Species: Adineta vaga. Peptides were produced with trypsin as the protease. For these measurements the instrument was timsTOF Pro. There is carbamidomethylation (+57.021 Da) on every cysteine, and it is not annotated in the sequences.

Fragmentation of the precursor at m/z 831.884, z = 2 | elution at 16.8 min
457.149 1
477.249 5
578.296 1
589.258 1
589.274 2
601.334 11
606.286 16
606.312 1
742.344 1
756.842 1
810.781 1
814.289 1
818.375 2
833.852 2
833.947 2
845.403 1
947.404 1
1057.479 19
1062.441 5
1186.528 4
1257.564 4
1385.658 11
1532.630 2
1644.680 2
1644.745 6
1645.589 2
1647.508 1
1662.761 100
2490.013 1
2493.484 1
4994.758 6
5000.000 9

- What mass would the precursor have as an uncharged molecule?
  First m/z − 1.00728, then × 2: 1661.753 Da.

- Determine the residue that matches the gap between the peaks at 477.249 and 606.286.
  They sit 129.037 apart, and that matches glutamate (E) (residue mass 129.043).

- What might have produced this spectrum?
  YNKAEPDEDPEVTR (very high)

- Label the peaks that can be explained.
  1662.761: prec
1057.479: y9
606.286: b5
1385.658: y12
601.334: y5
1062.441: b9
477.249: b4
1186.528: y10
1257.564: y11
818.375: b7
578.296: a5
845.403: y7
947.404: b8
589.258: b5-NH3

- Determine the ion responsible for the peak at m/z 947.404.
  The m/z 947.404 peak is b8, meaning the first 8 residues (YNKAEPDE), charge 1+.

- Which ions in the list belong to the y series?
  y5, y7, y9, y10, y11 and y12.

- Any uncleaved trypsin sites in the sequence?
  missed=1; after K3.